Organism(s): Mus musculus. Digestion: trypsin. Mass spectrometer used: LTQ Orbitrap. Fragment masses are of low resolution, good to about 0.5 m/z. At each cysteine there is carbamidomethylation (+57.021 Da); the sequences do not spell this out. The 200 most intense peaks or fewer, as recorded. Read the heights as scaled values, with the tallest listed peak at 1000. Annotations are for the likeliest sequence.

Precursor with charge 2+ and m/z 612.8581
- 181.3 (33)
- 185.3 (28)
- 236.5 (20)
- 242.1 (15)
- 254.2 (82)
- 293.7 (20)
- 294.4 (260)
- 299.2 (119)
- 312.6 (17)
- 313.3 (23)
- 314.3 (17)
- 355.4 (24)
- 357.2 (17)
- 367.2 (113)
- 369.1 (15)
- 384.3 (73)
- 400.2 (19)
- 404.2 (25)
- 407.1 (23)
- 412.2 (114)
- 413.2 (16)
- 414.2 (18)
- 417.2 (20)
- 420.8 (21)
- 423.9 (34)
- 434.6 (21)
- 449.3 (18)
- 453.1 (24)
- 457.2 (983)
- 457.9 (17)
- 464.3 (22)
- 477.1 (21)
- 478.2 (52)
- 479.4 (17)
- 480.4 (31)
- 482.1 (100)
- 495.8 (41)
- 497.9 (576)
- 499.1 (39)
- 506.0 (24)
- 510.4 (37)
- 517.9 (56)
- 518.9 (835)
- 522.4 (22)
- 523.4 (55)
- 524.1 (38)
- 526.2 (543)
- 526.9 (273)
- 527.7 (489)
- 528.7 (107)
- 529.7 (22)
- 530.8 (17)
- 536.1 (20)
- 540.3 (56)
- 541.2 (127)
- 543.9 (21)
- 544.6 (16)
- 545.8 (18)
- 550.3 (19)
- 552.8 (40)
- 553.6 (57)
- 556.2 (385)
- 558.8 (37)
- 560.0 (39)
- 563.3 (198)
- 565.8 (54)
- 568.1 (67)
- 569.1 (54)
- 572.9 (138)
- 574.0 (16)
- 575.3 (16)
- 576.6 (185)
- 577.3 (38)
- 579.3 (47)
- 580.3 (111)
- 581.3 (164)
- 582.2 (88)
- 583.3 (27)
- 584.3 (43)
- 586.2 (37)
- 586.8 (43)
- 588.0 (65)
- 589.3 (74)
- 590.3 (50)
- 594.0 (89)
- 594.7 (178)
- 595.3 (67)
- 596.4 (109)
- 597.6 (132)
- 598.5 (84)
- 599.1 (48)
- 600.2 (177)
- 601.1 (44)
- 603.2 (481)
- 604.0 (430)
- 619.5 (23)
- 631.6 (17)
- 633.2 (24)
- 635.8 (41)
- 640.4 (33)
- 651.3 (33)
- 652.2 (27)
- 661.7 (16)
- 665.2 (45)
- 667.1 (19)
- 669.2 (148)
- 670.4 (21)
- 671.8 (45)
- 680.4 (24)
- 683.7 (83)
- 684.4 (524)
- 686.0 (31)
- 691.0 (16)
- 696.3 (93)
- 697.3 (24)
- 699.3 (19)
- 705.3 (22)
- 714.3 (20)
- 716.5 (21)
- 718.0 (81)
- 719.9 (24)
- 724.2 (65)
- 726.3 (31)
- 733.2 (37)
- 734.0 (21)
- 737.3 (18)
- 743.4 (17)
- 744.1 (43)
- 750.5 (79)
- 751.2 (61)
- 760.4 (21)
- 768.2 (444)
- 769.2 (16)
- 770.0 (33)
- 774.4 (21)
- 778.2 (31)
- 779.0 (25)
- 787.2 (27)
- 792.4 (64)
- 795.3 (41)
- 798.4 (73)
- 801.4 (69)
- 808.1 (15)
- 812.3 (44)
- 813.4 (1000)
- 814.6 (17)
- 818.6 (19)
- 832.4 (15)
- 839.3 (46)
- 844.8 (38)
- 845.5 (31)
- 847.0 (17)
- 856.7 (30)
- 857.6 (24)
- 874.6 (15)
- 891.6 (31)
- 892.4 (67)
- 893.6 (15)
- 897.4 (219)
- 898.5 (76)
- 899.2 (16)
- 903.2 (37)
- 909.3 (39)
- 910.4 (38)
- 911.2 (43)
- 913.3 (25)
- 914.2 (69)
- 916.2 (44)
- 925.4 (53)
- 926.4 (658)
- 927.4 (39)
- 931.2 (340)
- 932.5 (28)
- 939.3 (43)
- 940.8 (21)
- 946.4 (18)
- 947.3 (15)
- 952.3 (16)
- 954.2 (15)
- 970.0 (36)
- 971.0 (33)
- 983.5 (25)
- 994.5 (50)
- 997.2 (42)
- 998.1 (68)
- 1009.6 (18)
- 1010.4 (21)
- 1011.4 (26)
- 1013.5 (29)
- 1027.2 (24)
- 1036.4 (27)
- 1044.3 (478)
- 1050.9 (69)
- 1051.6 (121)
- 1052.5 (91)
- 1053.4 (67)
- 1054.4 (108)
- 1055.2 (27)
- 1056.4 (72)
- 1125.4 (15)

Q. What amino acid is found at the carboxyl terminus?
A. The residue is arginine (R).

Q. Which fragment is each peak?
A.
457.2	y(3)
556.2	y(4)
684.4	y(5)
813.4	y(6)
926.4	y(7)
1054.4	y(8)
527.7	y(8)^2+
563.3	y(9)^2+
299.2	b(3)
412.2	b(4)
541.2	b(5)
669.2	b(6)
768.2	b(7)
931.2	b(8)
1044.3	b(9)
913.3	b(8)-18
413.2	b(4) iso1
670.4	b(6) iso1
769.2	b(7) iso1
814.6	y(6) iso1
927.4	y(7) iso1

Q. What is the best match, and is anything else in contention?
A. VAQLEQVYIR(+6.02), probability 99%

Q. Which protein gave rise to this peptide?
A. Small nuclear ribonucleoprotein Sm D3 (Snrpd3, P62320), residues 55 to 64.

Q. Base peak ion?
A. The peak at m/z 813.4 is the ion y(6), which here means the last 6 residues (EQVYIR), charge 1+.

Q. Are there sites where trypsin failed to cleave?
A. No site was missed.